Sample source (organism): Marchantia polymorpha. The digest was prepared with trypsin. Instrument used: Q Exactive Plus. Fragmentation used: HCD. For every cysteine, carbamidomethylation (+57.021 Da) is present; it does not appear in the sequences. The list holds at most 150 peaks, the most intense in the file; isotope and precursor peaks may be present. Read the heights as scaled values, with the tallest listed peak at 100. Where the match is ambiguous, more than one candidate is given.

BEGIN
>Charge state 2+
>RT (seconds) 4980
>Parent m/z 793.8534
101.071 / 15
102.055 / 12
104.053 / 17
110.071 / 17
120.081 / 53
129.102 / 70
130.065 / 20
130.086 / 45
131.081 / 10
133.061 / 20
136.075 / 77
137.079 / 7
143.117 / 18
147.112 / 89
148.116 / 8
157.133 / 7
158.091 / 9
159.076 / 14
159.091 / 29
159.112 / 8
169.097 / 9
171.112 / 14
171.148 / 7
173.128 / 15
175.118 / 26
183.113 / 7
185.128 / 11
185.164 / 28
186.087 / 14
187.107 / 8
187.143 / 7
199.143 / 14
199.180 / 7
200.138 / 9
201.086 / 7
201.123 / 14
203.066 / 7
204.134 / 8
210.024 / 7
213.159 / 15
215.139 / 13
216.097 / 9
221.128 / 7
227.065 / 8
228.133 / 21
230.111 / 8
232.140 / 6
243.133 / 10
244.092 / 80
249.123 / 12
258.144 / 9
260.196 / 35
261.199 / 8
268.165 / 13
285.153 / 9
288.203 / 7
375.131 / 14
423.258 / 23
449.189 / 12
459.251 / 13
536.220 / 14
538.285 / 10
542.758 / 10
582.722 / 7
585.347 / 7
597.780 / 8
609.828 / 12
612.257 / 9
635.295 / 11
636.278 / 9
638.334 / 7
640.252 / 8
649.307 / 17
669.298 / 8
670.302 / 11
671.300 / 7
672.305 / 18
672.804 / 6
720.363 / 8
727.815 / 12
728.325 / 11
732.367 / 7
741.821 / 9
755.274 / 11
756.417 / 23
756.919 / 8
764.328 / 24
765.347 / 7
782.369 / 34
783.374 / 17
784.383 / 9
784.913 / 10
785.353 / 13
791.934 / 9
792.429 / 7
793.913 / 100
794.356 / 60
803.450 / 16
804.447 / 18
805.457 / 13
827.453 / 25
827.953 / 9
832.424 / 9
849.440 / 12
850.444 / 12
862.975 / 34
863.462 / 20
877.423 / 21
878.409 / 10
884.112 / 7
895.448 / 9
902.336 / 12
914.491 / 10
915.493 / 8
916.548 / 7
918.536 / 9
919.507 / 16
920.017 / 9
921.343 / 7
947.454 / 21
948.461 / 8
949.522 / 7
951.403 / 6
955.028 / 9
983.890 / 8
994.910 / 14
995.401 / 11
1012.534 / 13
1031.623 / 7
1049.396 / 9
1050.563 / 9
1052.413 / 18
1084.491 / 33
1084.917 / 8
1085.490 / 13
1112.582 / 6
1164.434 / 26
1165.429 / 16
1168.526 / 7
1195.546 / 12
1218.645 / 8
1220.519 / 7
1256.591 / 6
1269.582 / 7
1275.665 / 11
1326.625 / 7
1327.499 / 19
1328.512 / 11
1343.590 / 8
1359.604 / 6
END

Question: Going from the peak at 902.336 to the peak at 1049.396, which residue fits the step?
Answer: Observed 147.060, residue mass 147.068, matched to phenylalanine (F).

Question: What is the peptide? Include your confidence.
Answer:
1. DQMQHDFFDYLK: near certain, 99%

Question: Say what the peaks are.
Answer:
101.071  immonium Q
104.053  immonium M
110.071  immonium H
120.081  immonium F
129.102  y1-18
130.086  y1-17
136.075  immonium Y
137.079  immonium Y+i
147.112  y1
148.116  y1+i
216.097  a2
227.065  b2-17
244.092  b2
260.196  y2
261.199  y2+i
375.131  b3
423.258  y3
538.285  y4
542.758  y8^2
582.722  b9^2
597.780  y9-18^2
612.257  a5
640.252  b5
672.305  y10^2
672.804  y10^2+i
727.815  y11-17^2
755.274  b6
832.424  y6
902.336  b7
947.454  y7
948.461  y7+i
1049.396  b8
1084.491  y8
1085.490  y8+i
1164.434  b9
1165.429  b9+i
1195.546  y9-17
1327.499  b10
1328.512  b10+i
1343.590  y10

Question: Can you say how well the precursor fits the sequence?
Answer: The m/z calculates to 793.8508, so the error is +3.2 ppm.

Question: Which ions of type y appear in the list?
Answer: y1, y2, y3, y4, y6, y7, y8 and y10.

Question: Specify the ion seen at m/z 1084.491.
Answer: m/z 1084.491 corresponds to y8, i.e. the last 8 residues (HDFFDYLK), charge 1+.

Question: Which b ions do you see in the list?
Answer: b2, b3, b5, b6, b7, b8, b9 and b10.